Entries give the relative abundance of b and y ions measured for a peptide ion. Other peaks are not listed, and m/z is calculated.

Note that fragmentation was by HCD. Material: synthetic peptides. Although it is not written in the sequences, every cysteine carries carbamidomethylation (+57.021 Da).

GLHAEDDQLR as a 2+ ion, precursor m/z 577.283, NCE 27
171.1128 : 2% "b(2)"
175.1190 : 5% "y(1)"
308.1717 : 32% "b(3)"
379.2088 : 11% "b(4)"
416.2616 : 7% "y(3)"
492.2307 : 100% "y(8) 2+"
508.2514 : 4% "b(5)"
531.2885 : 6% "y(4)"
548.7727 : 5% "y(9) 2+"
623.2784 : 3% "b(6)"
646.3155 : 8% "y(5)"
738.3053 : 4% "b(7)"
775.3581 : 18% "y(6)"
846.3952 : 37% "y(7)"
983.4541 : 3% "y(8)"

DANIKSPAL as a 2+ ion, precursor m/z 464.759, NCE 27
132.1019 : 100% "y(1)"
187.0713 : 55% "b(2)"
203.1390 : 9% "y(2)"
258.1630 : 2% "y(5) 2+"
300.1918 : 37% "y(3)"
301.1143 : 53% "b(3)"
363.6927 : 19% "b(7) 2+"
371.7265 : 4% "y(7) 2+"
387.2238 : 26% "y(4)"
414.1983 : 21% "b(4)"
515.3188 : 82% "y(5)"
542.2933 : 7% "b(5)"
628.4028 : 34% "y(6)"
629.3253 : 47% "b(6)"
742.4457 : 46% "y(7)"
797.4152 : 66% "b(8)"

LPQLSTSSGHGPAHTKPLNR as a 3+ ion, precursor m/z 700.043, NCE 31
175.1190 : 11% "y(1)"
211.1441 : 12% "b(2)"
339.2027 : 28% "b(3)"
433.2538 : 5% "y(7) 2+"
452.2867 : 8% "b(4)"
499.2987 : 27% "y(4)"
517.2987 : 5% "y(9) 2+"
539.3188 : 3% "b(5)"
545.8094 : 21% "y(10) 2+"
614.3389 : 9% "y(11) 2+"
627.3937 : 8% "y(5)"
642.8496 : 7% "y(12) 2+"
686.3657 : 12% "y(13) 2+"
728.4413 : 14% "y(6)"
729.8817 : 18% "y(14) 2+"
780.4055 : 27% "y(15) 2+"
823.9215 : 100% "y(16) 2+"
865.5002 : 8% "y(7)"
871.4520 : 15% "b(9)"
880.4636 : 85% "y(17) 2+"
944.4929 : 38% "y(18) 2+"
993.0192 : 12% "y(19) 2+"
1033.5901 : 9% "y(9)"
1090.6116 : 12% "y(10)"

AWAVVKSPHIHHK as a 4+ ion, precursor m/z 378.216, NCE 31
147.1128 : 100% "y(1)"
258.1237 : 95% "b(2)"
267.6610 : 10% "y(4) 2+"
284.1717 : 80% "y(2)"
329.1608 : 27% "b(3)"
336.1904 : 35% "y(5) 2+"
384.7168 : 47% "y(6) 2+"
394.5682 : 9% "y(10) 3+"
421.2306 : 84% "y(3)"
428.2292 : 62% "b(4)"
428.2328 : 62% "y(7) 2+"
492.2803 : 75% "y(8) 2+"
527.2977 : 18% "b(5)"
534.3147 : 41% "y(4)"
541.8145 : 82% "y(9) 2+"
591.3488 : 38% "y(10) 2+"
626.8673 : 34% "y(11) 2+"
671.3736 : 33% "y(5)"
682.3727 : 10% "b(12) 2+"
768.4264 : 92% "y(6)"
855.4584 : 94% "y(7)"
983.5533 : 27% "y(8)"

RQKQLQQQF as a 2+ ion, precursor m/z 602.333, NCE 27
166.0863 : 9% "y(1)"
271.1639 : 1% "b(4) 2+"
285.1670 : 15% "b(2)"
294.1448 : 32% "y(2)"
327.7059 : 2% "b(5) 2+"
391.7352 : 8% "b(6) 2+"
413.2619 : 21% "b(3)"
422.2034 : 18% "y(3)"
455.7645 : 36% "b(7) 2+"
519.7938 : 100% "b(8) 2+"
541.3205 : 29% "b(4)"
550.2620 : 9% "y(4)"
654.4045 : 39% "b(5)"
663.3461 : 7% "y(5)"
782.4631 : 87% "b(6)"
791.4046 : 4% "y(6)"
910.5217 : 75% "b(7)"
919.4996 : 5% "y(7)"

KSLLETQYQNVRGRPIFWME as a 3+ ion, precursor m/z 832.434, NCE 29
148.0604 : 17% "y(1)"
216.1343 : 12% "b(2)"
279.1009 : 7% "y(2)"
329.2183 : 8% "b(3)"
442.3024 : 7% "b(4)"
571.3450 : 7% "b(5)"
702.8639 : 4% "y(11) 2+"
759.4072 : 4% "b(13) 2+"
766.8932 : 6% "y(12) 2+"
848.4249 : 14% "y(13) 2+"
912.4541 : 22% "y(14) 2+"
962.9780 : 66% "y(15) 2+"
1027.4993 : 89% "y(16) 2+"
1035.5081 : 7% "y(8)"
1084.0413 : 68% "y(17) 2+"
1140.5834 : 46% "y(18) 2+"
1184.0994 : 100% "y(19) 2+"

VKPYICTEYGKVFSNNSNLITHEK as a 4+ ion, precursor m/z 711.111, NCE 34
147.1128 : 47% "y(1)"
207.1108 : 18% "y(3) 2+"
228.1707 : 47% "b(2)"
276.1554 : 19% "y(2)"
413.2143 : 50% "y(3)"
514.2620 : 100% "y(4)"
627.3461 : 68% "y(5)"
634.3136 : 19% "b(16) 3+"
694.3481 : 19% "y(18) 3+"
702.3493 : 28% "y(12) 2+"
740.4301 : 34% "y(6)"
810.4105 : 17% "b(21) 3+"
836.9238 : 12% "b(14) 2+"
854.4730 : 39% "y(7)"
862.4492 : 22% "b(7)"
941.5051 : 20% "y(8)"
1121.0338 : 23% "y(19) 2+"
1169.5909 : 25% "y(10)"
1177.5759 : 28% "y(20) 2+"
1256.6229 : 16% "y(11)"
1403.6914 : 22% "y(12)"